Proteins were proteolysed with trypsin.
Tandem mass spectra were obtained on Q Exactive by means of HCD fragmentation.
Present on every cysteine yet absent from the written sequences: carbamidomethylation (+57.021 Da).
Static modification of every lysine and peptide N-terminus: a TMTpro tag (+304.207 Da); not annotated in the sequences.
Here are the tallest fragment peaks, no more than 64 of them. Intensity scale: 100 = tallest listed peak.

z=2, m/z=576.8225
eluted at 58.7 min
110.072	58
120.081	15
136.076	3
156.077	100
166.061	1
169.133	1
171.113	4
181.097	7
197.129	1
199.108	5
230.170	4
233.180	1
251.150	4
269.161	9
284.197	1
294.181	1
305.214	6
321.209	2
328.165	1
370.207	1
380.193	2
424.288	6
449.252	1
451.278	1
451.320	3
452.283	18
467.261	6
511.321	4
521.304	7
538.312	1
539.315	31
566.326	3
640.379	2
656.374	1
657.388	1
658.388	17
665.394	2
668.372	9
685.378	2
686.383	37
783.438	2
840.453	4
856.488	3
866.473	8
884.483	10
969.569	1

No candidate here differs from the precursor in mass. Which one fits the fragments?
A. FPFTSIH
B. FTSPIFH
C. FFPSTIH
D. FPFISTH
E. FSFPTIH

E
Per candidate, the matched b and y ions number 4 for A, 2 for B, 6 for C, 2 for D and 9 for E.

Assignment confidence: confident, 99%
Fragment annotation: 110.072 -> H immonium | 120.081 -> F immonium | 156.077 -> y1 | 171.113 -> int PT-CO | 181.097 -> int PT-H2O | 199.108 -> int PT | 251.150 -> y2-H2O | 269.161 -> y2 | 305.214 -> intact tag | 370.207 -> y3 | 424.288 -> a1 | 449.252 -> y4-H2O | 452.283 -> b1 | 467.261 -> y4 | 511.321 -> a2 | 521.304 -> b2-H2O | 539.315 -> b2 | 658.388 -> a3 | 668.372 -> b3-H2O | 686.383 -> b3 | 783.438 -> b4 | 856.488 -> a5 | 866.473 -> b5-H2O | 884.483 -> b5